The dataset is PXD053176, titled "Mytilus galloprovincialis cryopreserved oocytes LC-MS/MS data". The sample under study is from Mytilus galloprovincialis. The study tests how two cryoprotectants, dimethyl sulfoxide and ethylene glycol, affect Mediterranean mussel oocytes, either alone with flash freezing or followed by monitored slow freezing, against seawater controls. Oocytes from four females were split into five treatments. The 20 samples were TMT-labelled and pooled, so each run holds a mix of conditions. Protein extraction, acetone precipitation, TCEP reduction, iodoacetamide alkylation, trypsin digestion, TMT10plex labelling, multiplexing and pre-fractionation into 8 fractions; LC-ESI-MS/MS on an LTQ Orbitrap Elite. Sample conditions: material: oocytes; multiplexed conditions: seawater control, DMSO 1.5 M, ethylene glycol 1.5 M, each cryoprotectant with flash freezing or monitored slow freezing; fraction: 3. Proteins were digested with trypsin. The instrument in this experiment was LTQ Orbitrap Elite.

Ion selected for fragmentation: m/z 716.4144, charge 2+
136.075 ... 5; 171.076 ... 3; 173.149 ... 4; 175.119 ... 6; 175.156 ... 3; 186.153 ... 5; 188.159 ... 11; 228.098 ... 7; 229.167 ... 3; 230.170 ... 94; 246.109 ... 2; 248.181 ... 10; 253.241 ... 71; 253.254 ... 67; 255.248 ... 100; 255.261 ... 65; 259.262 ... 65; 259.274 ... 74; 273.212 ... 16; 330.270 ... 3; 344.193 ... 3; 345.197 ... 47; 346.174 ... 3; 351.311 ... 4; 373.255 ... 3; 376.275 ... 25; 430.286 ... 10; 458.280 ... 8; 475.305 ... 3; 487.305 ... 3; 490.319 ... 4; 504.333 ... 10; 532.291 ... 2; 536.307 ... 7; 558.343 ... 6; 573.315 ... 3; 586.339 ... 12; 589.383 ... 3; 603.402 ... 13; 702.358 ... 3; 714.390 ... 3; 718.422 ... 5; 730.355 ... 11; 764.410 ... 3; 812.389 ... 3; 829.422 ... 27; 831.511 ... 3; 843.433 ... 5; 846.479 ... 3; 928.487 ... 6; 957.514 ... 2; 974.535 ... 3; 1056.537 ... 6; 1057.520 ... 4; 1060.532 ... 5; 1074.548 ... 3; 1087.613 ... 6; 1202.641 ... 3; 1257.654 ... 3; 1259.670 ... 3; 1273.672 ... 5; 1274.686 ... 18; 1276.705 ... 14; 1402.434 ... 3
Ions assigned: 376.275 y1, 504.333 y2, 603.402 y3, 718.422 y4, 846.479 y5, 974.535 y6, 1087.613 y7, 345.197 b1, 458.280 b2, 586.339 b3, 714.390 b4, 829.422 b5, 928.487 b6, 1056.537 b7, 487.305 y2-NH3, 957.514 y6-NH3, 812.389 b5-NH3, 430.286 a2, 558.343 a3, 230.170 whole tag
Suggested sequence: [TMT6plex]-DLQQDVQK[TMT6plex]
Probability correct: 0.99
Mods: a TMT 6/10/11-plex tag on the N-terminus and a TMT 6/10/11-plex tag on K8; From protein: Fasciclin 1 (MGAL_10B077452, A0A8B6GNV4); Protein positions: 244-251; Organism: Mytilus galloprovincialis; Neutral mass: 1430.814 Da